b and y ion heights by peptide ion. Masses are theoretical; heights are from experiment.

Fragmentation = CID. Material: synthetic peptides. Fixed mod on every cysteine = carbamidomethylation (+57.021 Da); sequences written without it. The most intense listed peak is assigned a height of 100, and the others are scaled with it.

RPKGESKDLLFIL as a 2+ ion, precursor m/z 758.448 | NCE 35
254.161	3	b2
506.283	3	b9 2+
562.825	19	b10 2+
568.320	3	b5
618.422	2	y5
636.359	39	b11 2+
692.901	100	b12 2+
783.447	3	b7
898.474	7	b8
948.576	2	y8
1011.558	6	b9
1124.642	11	b10
1262.735	2	y11
1271.711	2	b11

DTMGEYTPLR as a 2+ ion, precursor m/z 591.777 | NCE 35
175.119	6	y1
217.082	6	b2
288.203	5	y2
325.187	2	y5 2+
348.122	5	b3
385.256	68	y3
389.708	3	y6 2+
405.144	12	b4
418.219	3	y7 2+
483.739	81	y8 2+
486.303	60	y4
534.186	63	b5
649.367	100	y5
697.250	33	b6
778.409	23	y6
798.297	37	b7
835.431	84	y7
895.350	1	b8
966.471	20	y8
1008.434	8	b9

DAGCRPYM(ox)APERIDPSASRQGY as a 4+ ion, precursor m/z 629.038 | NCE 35
187.071	1	b2
433.212	3	y8 2+
484.192	7	b8 2+
492.579	3	y13 3+
519.710	5	b9 2+
523.262	1	y4
550.245	9	b14 3+
565.270	1	y15 3+
568.237	2	b10 2+
582.596	3	b15 3+
610.294	7	y5
611.607	7	b16 3+
651.976	2	y17 3+
681.331	4	y6
704.009	4	y18 3+
716.330	3	b19 3+
738.365	15	y13 2+
757.353	13	y19 3+
759.016	3	b20 3+
768.363	2	y7
773.884	5	y14 2+
776.360	100	y20 3+
778.023	7	b21 3+
824.864	8	b14 2+
847.402	2	y15 2+
865.416	6	y8
916.906	3	b16 2+
952.425	1	b17 2+

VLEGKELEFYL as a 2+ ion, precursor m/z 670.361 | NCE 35
213.160	6	b2
295.165	24	y2
342.202	4	b3
385.226	1	b7 2+
399.224	2	b4
442.234	17	y3
523.282	23	b9 2+
527.319	16	b5
564.285	7	y9 2+
571.276	13	y4
604.814	100	b10 2+
620.827	6	y10 2+
656.361	7	b6
684.360	1	y5
769.445	24	b7
813.403	3	y6
898.488	38	b8
941.498	3	y7
998.519	10	y8
1045.556	61	b9
1127.562	24	y9
1208.620	8	b10

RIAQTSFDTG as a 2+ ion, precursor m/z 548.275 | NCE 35
177.087	3	y2
292.114	2	y3
341.230	3	b3
439.182	3	y4
460.235	5	b8 2+
469.288	8	b4
510.759	100	b9 2+
526.214	7	y5
570.336	6	b5
627.262	5	y6
657.368	7	b6
755.321	2	y7
804.436	10	b7
826.358	1	y8
919.463	15	b8

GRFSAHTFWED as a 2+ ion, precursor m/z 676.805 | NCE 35
361.198	3	b3
379.191	12	b7 2+
448.230	3	b4
449.167	10	y3
452.725	13	b8 2+
496.709	6	y8 2+
519.267	8	b5
545.765	37	b9 2+
596.235	12	y4
610.286	100	b10 2+
648.294	5	y10 2+
656.326	18	b6
697.283	3	y5
757.374	13	b7
834.342	6	y6
904.442	40	b8
905.379	19	y7
992.411	1	y8
1090.522	6	b9
1139.479	1	y9

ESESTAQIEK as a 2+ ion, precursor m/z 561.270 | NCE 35
217.082	4	b2
276.155	17	y2
346.124	2	b3
388.711	2	y7 2+
389.239	26	y3
433.157	1	b4
453.232	6	y8 2+
496.748	4	y9 2+
517.298	34	y4
534.204	100	b5
588.335	58	y5
605.241	2	b6
689.383	26	y6
733.300	2	b7
776.415	30	y7
846.384	2	b8
905.457	8	y8
975.427	4	b9

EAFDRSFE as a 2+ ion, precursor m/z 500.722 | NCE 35
148.060	77	y1
201.087	15	b2
269.635	4	y4 2+
295.129	81	y2
327.148	8	y5 2+
348.155	4	b3
353.661	4	b6 2+
382.161	27	y3
400.682	100	y6 2+
427.196	23	b7 2+
436.201	8	y7 2+
463.182	4	b4
538.262	42	y4
619.283	8	b5
653.289	69	y5
706.315	8	b6
800.357	54	y6
853.384	38	b7

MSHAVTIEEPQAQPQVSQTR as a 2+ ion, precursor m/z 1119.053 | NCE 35
356.139	1	b3
404.225	1	y3
427.176	6	b4
491.257	9	y4
526.244	12	b5
590.326	3	y5
627.292	7	b6
718.384	1	y6
740.376	13	b7
815.437	81	y7
869.419	21	b8
943.496	18	y8
981.473	4	b18 2+
998.461	67	b9
1010.016	29	y18 2+
1014.533	8	y9
1053.532	1	y19 2+
1095.514	1	b10
1142.591	2	y10
1223.573	7	b11
1239.644	100	y11
1294.610	12	b12
1368.687	31	y12
1422.668	51	b13
1497.729	44	y13
1610.813	12	y14
1647.780	2	b15
1711.861	25	y15
1746.848	9	b16
1810.929	7	y16
1881.966	4	y17

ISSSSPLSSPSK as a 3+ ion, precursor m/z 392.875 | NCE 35
147.113	2	y1
201.123	11	b2
234.145	5	y2
288.155	5	b3
331.198	6	y3
358.203	8	y7 2+
375.187	100	b4
445.235	2	y9 2+
462.219	5	b5
488.751	11	y10 2+
505.262	13	y5
532.267	6	y11 2+
559.272	6	b6

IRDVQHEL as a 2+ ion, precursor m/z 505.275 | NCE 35
242.648	9	b4 2+
270.192	1	b2
375.206	24	b6 2+
385.219	4	b3
398.203	9	y3
439.728	100	b7 2+
448.733	23	y7 2+
484.288	3	b4
612.346	20	b5
625.330	2	y5
740.357	2	y6
749.405	15	b6

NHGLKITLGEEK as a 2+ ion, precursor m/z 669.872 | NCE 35
252.109	32	b2
276.155	18	y2
309.131	14	b3
382.724	5	b7 2+
405.198	9	y3
422.215	18	b4
462.219	18	y4
532.298	9	b10 2+
544.322	9	y10 2+
550.310	14	b5
575.304	23	y5
596.820	14	b11 2+
612.851	64	y11 2+
663.394	9	b6
676.351	18	y6
764.441	9	b7
789.435	36	y7
877.525	14	b8
917.530	45	y8
934.547	5	b9
1030.614	18	y9
1063.589	36	b10
1087.636	100	y10
1192.632	14	b11

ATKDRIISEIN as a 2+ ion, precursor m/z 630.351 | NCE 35
246.145	7	y2
301.187	1	b3
399.745	3	b7 2+
416.214	4	b4
443.261	6	b8 2+
462.219	9	y4
507.783	36	b9 2+
544.309	11	y9 2+
564.325	100	b10 2+
572.315	7	b5
575.304	4	y5
594.833	8	y10 2+
685.399	8	b6
688.388	2	y6
798.483	42	b7
844.489	8	y7
885.515	5	b8
959.516	4	y8
1014.558	22	b9
1127.642	8	b10